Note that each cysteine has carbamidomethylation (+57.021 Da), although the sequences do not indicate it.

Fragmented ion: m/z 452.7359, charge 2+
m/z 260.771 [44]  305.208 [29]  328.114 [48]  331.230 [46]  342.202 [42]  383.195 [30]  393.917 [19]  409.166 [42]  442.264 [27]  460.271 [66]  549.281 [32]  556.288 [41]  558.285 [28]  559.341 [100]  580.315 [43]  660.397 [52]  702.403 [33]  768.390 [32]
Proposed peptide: EDTVEIAK (0.99)
Mods: none
Molecular formula: C38H65N9O16
Monoisotopic mass: 903.4549 Da
Mass error: +2.6 ppm
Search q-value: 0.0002
From protein: Translation initiation factor IF-3 (infC, P0A3L0)
Position in protein: 152-159
Ion assignments: 559.34 is y5, 460.27 is y4, 660.40 is y6, 328.11 is b3-H2O, 331.23 is y3, 342.20 is internal VEI, 442.26 is y4-H2O

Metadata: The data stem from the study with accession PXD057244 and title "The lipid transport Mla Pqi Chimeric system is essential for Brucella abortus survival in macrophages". Sample origin: Brucella abortus. Sample details: material: cell lysate; extract: Strep-tag affinity pull-down of MpcA (MagStrep XT beads). Enzyme used for proteolysis: trypsin. Instrument of acquisition: timsTOF Pro.